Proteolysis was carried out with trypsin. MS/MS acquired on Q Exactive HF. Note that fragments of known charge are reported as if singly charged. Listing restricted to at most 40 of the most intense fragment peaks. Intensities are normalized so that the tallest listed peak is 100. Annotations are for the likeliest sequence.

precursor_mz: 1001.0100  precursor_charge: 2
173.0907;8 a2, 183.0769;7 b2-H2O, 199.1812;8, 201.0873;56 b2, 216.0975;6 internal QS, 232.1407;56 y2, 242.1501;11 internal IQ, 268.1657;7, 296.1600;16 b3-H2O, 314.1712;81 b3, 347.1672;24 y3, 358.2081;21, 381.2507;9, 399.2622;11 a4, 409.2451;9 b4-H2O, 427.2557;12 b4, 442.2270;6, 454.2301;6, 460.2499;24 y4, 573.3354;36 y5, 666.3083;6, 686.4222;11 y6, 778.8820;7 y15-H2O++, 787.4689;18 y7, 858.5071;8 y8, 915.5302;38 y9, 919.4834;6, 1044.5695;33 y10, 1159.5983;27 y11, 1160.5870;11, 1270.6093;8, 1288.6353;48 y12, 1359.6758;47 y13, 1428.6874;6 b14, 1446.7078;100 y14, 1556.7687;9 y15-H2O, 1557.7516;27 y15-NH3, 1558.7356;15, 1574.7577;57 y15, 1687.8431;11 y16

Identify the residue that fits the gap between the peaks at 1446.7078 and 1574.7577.
Difference 128.0499, in line with glutamine (Q) (residue mass 128.0586).

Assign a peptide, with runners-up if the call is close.
EALIQSAEDEGATILLDGR
Confidence: 0.99
Other possibilities: none in contention